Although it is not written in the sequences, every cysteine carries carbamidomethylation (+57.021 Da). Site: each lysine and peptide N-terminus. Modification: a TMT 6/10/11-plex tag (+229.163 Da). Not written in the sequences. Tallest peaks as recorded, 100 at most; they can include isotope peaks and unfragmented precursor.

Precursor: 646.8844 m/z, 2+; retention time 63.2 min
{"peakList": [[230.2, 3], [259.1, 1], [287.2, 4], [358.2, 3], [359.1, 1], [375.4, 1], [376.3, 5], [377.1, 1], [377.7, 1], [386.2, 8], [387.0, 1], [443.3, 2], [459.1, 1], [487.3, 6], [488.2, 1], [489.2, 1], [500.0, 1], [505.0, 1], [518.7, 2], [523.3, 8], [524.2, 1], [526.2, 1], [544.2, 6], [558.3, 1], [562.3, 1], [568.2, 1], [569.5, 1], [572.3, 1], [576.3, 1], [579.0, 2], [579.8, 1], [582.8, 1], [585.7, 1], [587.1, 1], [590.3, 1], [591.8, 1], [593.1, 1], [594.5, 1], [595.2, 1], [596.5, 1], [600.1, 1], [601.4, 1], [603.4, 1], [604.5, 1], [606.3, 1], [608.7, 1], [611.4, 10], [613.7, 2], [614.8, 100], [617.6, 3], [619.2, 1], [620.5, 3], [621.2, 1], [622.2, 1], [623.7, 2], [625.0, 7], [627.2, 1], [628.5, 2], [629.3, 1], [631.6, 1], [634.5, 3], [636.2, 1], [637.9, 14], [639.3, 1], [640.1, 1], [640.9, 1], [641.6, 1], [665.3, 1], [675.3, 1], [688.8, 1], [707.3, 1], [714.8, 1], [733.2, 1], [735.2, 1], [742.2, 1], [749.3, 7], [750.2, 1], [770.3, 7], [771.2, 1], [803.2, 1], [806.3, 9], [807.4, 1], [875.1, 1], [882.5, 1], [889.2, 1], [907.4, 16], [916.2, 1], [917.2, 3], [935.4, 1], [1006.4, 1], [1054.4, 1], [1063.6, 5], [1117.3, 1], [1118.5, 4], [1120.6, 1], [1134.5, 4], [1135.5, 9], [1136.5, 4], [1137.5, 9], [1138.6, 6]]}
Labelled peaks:
* 287.2 = b1
* 376.3 = y1
* 386.2 = b2
* 387.0 = b2 M+1
* 487.3 = b3
* 488.2 = b3 M+1
* 523.3 = y2
* 524.2 = y2 M+1
* 544.2 = b4
* 637.9 = p-H2O²⁺
* 749.3 = y4
* 750.2 = y4 M+1
* 770.3 = b6
* 771.2 = b6 M+1
* 806.3 = y5
* 807.4 = y5 M+1
* 907.4 = y6
Leading candidate: GVTGPEFK (0.99)
Modified residues: only the fixed ones | Formula: C54[13C]8H99N11[15N]2O16 | Calculated mass: 1291.7542 Da | Error: +0.1 ppm | Intensity explained: 28% | Cleavages seen: 6 of 7 | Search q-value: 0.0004 | Protein: Kinesin-like protein KIF21B (Kif21b, Q9QXL1) | Residues: 135-142 | Organism: Mus musculus | Measured neutral mass: 1291.754 Da

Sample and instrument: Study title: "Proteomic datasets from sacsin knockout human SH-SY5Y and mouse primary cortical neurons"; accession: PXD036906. The biological material was derived from Mus musculus. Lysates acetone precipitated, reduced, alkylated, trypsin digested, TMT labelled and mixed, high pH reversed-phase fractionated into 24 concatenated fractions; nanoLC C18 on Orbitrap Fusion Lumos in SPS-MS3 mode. Digestion of the proteins employed trypsin. Acquired with CID fragmentation. Fragments were measured at unit resolution, so match them within 0.5 m/z.